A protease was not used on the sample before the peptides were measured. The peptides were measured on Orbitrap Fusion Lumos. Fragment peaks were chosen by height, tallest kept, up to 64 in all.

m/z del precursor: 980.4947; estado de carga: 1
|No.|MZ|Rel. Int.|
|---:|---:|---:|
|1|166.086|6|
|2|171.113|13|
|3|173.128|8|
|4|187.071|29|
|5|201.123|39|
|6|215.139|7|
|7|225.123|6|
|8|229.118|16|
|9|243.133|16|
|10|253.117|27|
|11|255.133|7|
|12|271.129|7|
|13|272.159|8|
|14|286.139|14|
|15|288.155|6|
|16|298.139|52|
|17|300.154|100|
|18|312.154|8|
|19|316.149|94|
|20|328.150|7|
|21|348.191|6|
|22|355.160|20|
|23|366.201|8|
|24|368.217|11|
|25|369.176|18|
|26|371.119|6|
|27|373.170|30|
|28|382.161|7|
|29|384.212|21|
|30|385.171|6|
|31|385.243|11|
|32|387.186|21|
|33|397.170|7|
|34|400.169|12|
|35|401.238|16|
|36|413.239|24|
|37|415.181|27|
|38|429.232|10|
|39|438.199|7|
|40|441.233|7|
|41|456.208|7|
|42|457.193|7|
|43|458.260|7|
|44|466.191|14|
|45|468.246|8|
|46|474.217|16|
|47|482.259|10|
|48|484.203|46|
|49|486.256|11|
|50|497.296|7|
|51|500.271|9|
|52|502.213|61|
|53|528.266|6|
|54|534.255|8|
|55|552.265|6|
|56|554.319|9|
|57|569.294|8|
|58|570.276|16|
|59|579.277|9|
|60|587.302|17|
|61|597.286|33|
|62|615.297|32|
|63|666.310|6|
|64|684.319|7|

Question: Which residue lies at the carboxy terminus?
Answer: Phenylalanine (F)

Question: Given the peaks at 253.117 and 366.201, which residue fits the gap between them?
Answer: Gap of 113.084 observed, consistent with residue mass 113.084 for leucine or isoleucine (L/I).

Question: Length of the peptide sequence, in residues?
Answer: Peptide length = 9 residues.

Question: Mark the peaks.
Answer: 166.086: y(1), 253.117: y(2), 366.201: y(3), 552.265: y(5), 201.123: b(2), 316.149: b(3), 429.232: b(4), 486.256: b(5), 615.297: b(6), 348.191: y(3)-H2O, 534.255: y(5)-H2O, 468.246: b(5)-H2O, 597.286: b(6)-H2O, 173.128: a(2), 288.155: a(3), 401.238: a(4), 458.260: a(5), 587.302: a(6), 286.139: internal DLG, 300.154: internal LGE, 373.170: internal SDLG, 387.186: internal GELS, 413.239: internal LGEL, 415.181: internal DLGE

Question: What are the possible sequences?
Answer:
- ISDLGELSF	confident, 98%

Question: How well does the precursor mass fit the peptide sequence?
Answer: The m/z should be 980.4935 in theory, so the error is +1.2 ppm.